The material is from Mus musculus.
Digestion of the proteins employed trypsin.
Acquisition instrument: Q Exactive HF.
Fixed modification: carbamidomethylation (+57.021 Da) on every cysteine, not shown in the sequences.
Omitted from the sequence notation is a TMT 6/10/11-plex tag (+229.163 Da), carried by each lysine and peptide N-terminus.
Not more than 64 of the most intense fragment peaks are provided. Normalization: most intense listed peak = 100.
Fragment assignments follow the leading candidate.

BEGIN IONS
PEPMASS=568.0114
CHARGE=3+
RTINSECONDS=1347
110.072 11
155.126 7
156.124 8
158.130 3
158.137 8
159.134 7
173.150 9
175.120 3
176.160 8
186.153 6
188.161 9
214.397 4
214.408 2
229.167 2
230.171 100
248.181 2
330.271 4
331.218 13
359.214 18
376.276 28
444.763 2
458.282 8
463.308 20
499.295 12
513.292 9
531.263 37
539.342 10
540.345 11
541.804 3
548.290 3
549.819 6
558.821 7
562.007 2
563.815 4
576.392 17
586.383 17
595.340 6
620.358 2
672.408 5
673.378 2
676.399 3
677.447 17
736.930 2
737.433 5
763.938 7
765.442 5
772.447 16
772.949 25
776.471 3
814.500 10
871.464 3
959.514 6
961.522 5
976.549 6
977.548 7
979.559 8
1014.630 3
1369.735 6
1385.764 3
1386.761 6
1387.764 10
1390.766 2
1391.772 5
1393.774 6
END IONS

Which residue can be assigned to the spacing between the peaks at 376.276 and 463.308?
Observed 87.032, residue mass 87.032, matched to serine (S).

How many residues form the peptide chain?
9 residues.

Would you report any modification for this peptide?
No, there is none to report.

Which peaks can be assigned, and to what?
  376.276 y1 +K
  463.308 y2 +S
  576.392 y3 +L
  814.500 y5 +HT
  586.383 y6²⁺ +K
  672.408 y8²⁺ +GD
  359.214 b1 +E
  531.263 b3 +GD
  444.763 b4²⁺ +K
  513.292 b5²⁺ +H
  563.815 b6²⁺ +T
  620.358 b7²⁺ +L
  331.218 a1
  562.007 precursor-H2O³⁺
  110.072 imm. H
  230.171 tag ion

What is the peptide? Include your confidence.
EGDKHTLSK [near certain, 99%]

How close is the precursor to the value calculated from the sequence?
m/z calculated: 568.0083. Resulting error: +5.5 ppm.